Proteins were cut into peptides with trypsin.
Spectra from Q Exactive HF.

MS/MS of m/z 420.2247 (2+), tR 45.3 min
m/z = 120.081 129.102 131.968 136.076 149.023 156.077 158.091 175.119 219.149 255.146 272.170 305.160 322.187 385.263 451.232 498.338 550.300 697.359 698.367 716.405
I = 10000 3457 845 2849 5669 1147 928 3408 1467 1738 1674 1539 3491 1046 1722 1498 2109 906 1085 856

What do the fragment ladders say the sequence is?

The 2+ precursor ion, m/z 420.2247, has neutral mass 838.435 Da.

y series, C-terminal residue first, counted from water plus a proton (19.018):
y1 175.119: +156.101 = R
y2 322.187: +147.068 = F
y3 451.232: +129.045 = E
y4 550.300: +99.068 = V
y5 697.359: +147.059 = F
Last y ion to MH+: 142.08 = maybe A + A

These singly charged ions give only part of the sequence: <gap 142.08>FVEFR.

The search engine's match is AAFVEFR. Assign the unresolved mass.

The gap of 142.08 is AA, calculated 142.074.
Total: 838.434 Da calculated, 838.435 Da from the precursor.

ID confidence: 99%
Annotated peaks: 120.081 F immonium | 322.187 y2 | 175.119 y1 | 550.300 y4 | 451.232 y3 | 305.160 y2-NH3 | 158.091 y1-NH3 | 697.359 y5